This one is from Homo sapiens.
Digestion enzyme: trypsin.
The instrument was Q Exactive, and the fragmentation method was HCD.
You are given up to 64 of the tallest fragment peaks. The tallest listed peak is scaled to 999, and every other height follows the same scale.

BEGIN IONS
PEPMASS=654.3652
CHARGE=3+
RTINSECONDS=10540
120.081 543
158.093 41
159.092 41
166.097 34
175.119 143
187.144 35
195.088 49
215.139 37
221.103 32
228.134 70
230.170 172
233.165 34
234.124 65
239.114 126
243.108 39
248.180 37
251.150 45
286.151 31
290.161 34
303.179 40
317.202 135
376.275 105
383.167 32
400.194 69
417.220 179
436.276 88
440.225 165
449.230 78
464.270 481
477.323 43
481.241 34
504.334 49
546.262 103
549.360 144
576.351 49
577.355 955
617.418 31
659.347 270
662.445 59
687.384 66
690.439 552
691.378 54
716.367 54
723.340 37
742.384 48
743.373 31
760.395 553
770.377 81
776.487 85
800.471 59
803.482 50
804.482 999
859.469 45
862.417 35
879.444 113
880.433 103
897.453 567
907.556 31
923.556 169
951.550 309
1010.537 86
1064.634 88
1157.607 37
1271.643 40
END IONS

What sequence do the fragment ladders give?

A precursor at m/z 654.3652 with charge 3+ means a neutral mass of 1960.074 Da.

y ladder, read from the C-terminal end, beginning with water plus a proton (19.018):
y1 175.119: +156.101 = R
y2 303.179: +128.060 = Q
y3 417.220: +114.041 = N
y4 546.262: +129.042 = E
y5 659.347: +113.085 = L/I
y6 760.395: +101.048 = T
y7 897.453: +137.058 = H
y8 1010.537: +113.084 = L/I
y9 1157.607: +147.070 = F
y10 1271.643: +114.036 = N
Subtract the last y ion from the whole peptide (MH+): 689.44 = an unassigned stretch

Stepping through the b ions from the N-terminus, beginning from a proton (1.007):
b1 317.202: +316.195 = S with the terminal +229.16
b2 464.270: +147.068 = F
b3 577.355: +113.085 = L/I
b4 690.439: +113.084 = L/I
b5 804.482: +114.043 = N
b6 951.550: +147.068 = F
b7 1064.634: +113.084 = L/I

We match the spectrum to (+229.16)-SFLINFIHTLENQR, calculated mass 1960.073 Da. The steps do not tell L from I, so the letters chosen there are not shown by the ladders.

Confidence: 0.99
Assigned peaks:
y1+	175.119
y2+	303.179
y3+	417.220
y4+	546.262
y5+	659.347
y6+	760.395
y7+	897.453
y7++	449.230
y8+	1010.537
y9+	1157.607
y10+	1271.643
b1+	317.202
b2+	464.270
b3+	577.355
b4+	690.439
b5+	804.482
b6+	951.550
b7+	1064.634
y1-NH3+	158.093
y2-NH3+	286.151
y3-NH3+	400.194
y6-H2O+	742.384
y6-NH3+	743.373
y7-H2O+	879.444
y7-NH3+	880.433
y7-H2O++	440.225
a2+	436.276
a3+	549.360
a4+	662.445
a5+	776.487
a6+	923.556
int TL-CO	187.144
int TL	215.139
int HT-H2O	221.103
int IN	228.134
int HT	239.114
int NQ	243.108
int IH	251.150
int HTLE	481.241
immonium F	120.081
whole tag	230.170